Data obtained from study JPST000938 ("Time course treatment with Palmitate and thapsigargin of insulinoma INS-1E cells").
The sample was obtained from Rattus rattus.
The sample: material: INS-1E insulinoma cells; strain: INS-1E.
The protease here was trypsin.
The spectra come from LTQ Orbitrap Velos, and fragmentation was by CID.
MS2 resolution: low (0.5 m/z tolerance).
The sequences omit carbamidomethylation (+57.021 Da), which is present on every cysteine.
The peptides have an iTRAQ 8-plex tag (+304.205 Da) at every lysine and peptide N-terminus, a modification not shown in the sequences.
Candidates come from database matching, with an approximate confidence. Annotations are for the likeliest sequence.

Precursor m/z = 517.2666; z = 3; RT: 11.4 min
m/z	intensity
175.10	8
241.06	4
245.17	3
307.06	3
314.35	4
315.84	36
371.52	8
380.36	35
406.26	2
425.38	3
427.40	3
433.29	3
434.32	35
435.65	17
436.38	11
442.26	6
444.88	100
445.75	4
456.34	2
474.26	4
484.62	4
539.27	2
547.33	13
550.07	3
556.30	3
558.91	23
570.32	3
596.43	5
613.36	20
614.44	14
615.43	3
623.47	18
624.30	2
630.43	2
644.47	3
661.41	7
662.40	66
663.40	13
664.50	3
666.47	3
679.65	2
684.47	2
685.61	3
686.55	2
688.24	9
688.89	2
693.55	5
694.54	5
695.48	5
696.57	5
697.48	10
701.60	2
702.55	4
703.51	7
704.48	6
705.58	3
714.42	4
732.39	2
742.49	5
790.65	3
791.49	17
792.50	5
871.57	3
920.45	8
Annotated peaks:
175.10 → y1
315.84 → y5²⁺
380.36 → y6²⁺
406.26 → a1
434.32 → b1
435.65 → y7-H2O²⁺
442.26 → y3-NH3
444.88 → y7²⁺
547.33 → b2
556.30 → y4-NH3
558.91 → y9²⁺
613.36 → y5-NH3
630.43 → y5
662.40 → b3
663.40 → b3 iso1
688.24 → b9²⁺
791.49 → b4
792.50 → b4 iso1
920.45 → b5
Shortlist:
  ELDEEGNQRR, near certain
Modifications: only the fixed ones | Molecular formula: C55[13C]7H104N21[15N]O24 | Calculated monoisotopic mass: 1548.7799 Da | Error: -1.2 ppm | Share of listed intensity explained: 67% | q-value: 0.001 | Source protein: Rho-associated protein kinase 1 (Rock1, Q63644) | Measured neutral mass: 1548.778 Da